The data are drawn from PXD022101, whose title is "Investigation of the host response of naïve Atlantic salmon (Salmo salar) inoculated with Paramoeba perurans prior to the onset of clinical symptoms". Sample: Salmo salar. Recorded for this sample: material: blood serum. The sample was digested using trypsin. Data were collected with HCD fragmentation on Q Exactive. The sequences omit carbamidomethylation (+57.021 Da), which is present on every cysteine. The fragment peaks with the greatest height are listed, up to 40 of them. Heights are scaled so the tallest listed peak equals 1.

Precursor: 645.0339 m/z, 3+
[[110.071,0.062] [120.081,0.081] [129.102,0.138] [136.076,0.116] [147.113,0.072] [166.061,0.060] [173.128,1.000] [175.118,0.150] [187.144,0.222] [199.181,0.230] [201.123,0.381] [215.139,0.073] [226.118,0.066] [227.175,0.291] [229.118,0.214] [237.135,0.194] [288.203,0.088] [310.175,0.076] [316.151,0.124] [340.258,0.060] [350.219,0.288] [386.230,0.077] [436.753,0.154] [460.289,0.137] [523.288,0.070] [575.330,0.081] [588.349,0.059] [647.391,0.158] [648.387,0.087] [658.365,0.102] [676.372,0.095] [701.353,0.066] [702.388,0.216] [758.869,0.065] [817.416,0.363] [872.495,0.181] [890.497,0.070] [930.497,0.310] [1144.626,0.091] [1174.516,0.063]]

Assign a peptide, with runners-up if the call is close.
{"VHLPQTITILDNQATLR": "99%"}

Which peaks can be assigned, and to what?
201.123 = int LD-28, 817.416 = y7, 930.497 = y8, 227.175 = int IL, 350.219 = b3, 199.181 = int IL-28, 187.144 = int TI-28, 702.388 = y6, 229.118 = int LD, 237.135 = b2, 872.495 = b8-18, 436.753 = b8-18^2, 175.118 = y1, 460.289 = y4, 658.365 = b6-18, 676.372 = b6, 1144.626 = y10, 288.203 = y2, 648.387 = a6, 575.330 = b5, 386.230 = b7-18^2, 215.139 = int TI, 890.497 = b8, 226.118 = int PQ, 110.071 = H immonium, 588.349 = y5

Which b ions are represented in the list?
b2, b3, b5, b6 and b8.